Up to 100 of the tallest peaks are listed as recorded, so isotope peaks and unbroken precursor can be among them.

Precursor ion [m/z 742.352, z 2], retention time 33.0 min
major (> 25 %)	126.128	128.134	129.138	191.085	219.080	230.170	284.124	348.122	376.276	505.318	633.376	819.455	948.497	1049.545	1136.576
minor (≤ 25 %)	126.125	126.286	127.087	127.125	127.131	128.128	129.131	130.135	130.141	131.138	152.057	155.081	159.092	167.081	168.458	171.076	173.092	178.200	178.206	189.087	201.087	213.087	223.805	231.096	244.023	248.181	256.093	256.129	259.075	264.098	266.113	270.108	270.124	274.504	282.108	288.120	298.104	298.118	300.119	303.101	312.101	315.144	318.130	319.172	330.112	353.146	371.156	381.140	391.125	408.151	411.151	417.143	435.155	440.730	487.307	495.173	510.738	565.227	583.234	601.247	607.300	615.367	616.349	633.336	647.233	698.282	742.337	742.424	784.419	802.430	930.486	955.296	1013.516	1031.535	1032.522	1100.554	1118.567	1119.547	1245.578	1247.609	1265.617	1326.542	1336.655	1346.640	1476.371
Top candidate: M(+15.99)AESTEWQEK(+229.16)
Posterior probability: 99%
Mods: oxidation on M1 and a TMT 6/10/11-plex tag on K10; Calculated monoisotopic mass: 1482.6863 Da; Backbone bonds with an ion: 9 of 9; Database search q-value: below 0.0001; From protein: Golgb1 protein (Golgb1, B2RWW2); Location: 1587-1596
Peak labels: 126.125 reporter; 126.128 reporter; 127.125 reporter; 127.131 reporter; 128.128 reporter; 128.134 reporter; 129.131 reporter; 129.138 reporter; 130.135 reporter; 130.141 reporter; 131.138 reporter; 155.081 b2-CH4SO; 159.092 W immonium; 171.076 int(ST-H2O); 173.092 int(AE-CO); 189.087 int(ST); 191.085 a2; 201.087 int(AE); 213.087 int(TE-H2O); 219.080 b2; 230.170 intact tag; 231.096 int(TE); 270.108 int(AES-H2O); 284.124 b3-CH4SO; 288.120 int(AES); 300.119 int(EST-H2O); 315.144 int(WQ); 318.130 int(EST); 330.112 b3-H2O; 348.122 b3; 371.156 b4-CH4SO; 376.276 y1; 417.143 b4-H2O; 435.155 b4; 487.307 y2-H2O; 505.318 y2; 601.247 b6-CH4SO; 615.367 y3-H2O; 616.349 y3-NH3; 633.376 y3; 647.233 b6-H2O; 802.430 y4-NH3; 819.455 y4; 930.486 y5-H2O; 948.497 y5; 1031.535 y6-H2O; 1032.522 y6-NH3; 1049.545 y6; 1118.567 y7-H2O; 1119.547 y7-NH3; 1136.576 y7; 1247.609 y8-H2O; 1265.617 y8; 1336.655 y9

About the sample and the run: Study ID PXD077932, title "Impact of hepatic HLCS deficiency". Origin (species): Mus musculus. The sample: run type: fraction series; material: liver; genotype: Hlcs floxed; time: 24 h fasted; tmt mix: eGFP-injected control and iCre-injected Hlcs liver knockout; fraction: 17. Protein digestion was performed with trypsin. Which instrument and fragmentation? Orbitrap Fusion Lumos and HCD.